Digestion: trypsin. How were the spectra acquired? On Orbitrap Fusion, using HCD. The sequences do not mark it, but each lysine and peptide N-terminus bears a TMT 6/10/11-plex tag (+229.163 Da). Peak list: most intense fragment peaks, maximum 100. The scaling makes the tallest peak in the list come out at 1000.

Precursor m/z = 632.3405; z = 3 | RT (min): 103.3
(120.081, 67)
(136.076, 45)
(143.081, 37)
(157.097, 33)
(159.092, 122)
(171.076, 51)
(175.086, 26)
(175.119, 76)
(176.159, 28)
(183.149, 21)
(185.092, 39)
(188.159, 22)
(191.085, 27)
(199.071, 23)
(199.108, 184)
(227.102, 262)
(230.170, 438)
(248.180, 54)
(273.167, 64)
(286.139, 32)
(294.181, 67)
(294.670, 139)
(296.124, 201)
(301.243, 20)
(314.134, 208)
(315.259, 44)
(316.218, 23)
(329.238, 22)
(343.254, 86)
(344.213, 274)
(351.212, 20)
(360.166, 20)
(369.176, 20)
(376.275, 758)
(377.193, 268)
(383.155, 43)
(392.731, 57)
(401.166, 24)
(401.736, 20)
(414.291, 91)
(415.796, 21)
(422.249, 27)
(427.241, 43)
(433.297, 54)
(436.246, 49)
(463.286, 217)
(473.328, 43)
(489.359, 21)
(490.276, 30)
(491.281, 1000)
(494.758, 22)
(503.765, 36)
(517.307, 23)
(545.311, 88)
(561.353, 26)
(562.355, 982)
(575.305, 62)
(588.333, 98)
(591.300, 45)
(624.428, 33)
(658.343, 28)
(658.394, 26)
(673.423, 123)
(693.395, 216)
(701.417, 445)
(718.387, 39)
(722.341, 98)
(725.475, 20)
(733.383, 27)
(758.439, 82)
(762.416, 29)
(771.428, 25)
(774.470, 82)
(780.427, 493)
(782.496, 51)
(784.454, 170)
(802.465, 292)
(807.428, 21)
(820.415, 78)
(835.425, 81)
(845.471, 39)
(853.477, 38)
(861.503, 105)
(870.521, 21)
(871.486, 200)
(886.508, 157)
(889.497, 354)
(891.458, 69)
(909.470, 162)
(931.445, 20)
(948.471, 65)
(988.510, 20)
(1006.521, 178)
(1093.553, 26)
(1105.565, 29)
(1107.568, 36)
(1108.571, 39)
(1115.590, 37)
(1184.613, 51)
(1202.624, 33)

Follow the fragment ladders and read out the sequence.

The precursor ion (m/z 632.3405, charge 3+) has a neutral mass of 1894.000 Da.

Take water plus a proton (19.018) as the start and read the y series from the C-terminus:
y1 376.275: +357.257 = K(+229.16)
y2 562.355: +186.080 = W
y3 693.395: +131.040 = M
y4 780.427: +87.032 = S
y5 909.470: +129.043 = E
y6 1006.521: +97.051 = P
y7 1093.553: +87.032 = S
Gap between the last y ion and the whole peptide (MH+): 801.45 = a stretch that the mass alone does not identify

In the b series, reading runs from the N-terminus and begins at a proton (1.007):
b1 344.213: +343.206 = N with the terminal +229.16
b2 491.281: +147.068 = F
b3 588.333: +97.052 = P
b4 701.417: +113.084 = L/I
b5 802.465: +101.048 = T
b6 889.497: +87.032 = S
b8 1115.590: +226.093 = a mass that would fit E + P
b9 1202.624: +87.034 = S
Beyond the last b ion, up to the whole peptide (MH+, less water): 674.37 = a stretch that the mass alone does not identify

The matching sequence is NFPLTSPESMWK, which has a calculated mass of 1894.006 Da. Caveat: nothing in these steps tells L from I.

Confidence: 99%
Matched peaks:
120.081,imm. F
157.097,SP-CO internal
159.092,imm. W
185.092,SP internal
199.108,PE-CO internal
227.102,PE internal
230.170,cleaved tag
273.167,y2-NH3²⁺
286.139,TSP internal
296.124,SPE-H2O internal
314.134,SPE internal
316.218,a1
344.213,b1
376.275,y1
401.166,SPES internal
463.286,a2
491.281,b2
494.758,y6-H2O²⁺
503.765,y6²⁺
562.355,y2
588.333,b3
673.423,a4
693.395,y3
701.417,b4
762.416,y4-H2O
774.470,a5
780.427,y4
784.454,b5-H2O
802.465,b5
861.503,a6
871.486,b6-H2O
889.497,b6
891.458,y5-H2O
909.470,y5
988.510,y6-H2O
1006.521,y6
1093.553,y7
1115.590,b8
1184.613,b9-H2O
1202.624,b9